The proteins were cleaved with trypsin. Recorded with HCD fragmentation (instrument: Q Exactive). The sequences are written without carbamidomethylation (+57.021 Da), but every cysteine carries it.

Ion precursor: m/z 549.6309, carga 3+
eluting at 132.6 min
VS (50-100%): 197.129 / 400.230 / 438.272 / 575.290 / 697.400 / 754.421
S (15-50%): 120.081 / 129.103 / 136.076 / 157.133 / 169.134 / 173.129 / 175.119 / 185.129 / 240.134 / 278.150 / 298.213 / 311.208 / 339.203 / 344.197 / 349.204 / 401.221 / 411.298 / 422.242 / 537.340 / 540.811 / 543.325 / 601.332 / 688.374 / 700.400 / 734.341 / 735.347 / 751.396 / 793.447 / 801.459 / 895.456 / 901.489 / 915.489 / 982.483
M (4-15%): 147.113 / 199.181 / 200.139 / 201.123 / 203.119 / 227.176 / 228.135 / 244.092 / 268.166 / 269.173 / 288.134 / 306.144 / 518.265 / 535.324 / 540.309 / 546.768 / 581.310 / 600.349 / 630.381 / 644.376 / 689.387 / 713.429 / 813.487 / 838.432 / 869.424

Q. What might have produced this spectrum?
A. PAAVVVQSGSSELFQK
ID confidence: very high, 99%
Next best: none found

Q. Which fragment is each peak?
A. immonium F 120.081, y1-H2O 129.103, y1 147.113, b3 240.134, y4(2+) 268.166, VVV internal 298.213, a4 311.208, b4 339.203, y3 422.242, b5 438.272, ELFQ internal 518.265, y4 535.324, b6 537.340, y10-H2O(2+) 546.768, y6 751.396, y7 838.432, y8 895.456, y9 982.483

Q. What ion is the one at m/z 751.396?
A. The ion observed at m/z 751.396 is y6. It represents the last 6 residues (SELFQK), charge 1+.

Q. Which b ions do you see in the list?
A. b3, b4, b5 and b6.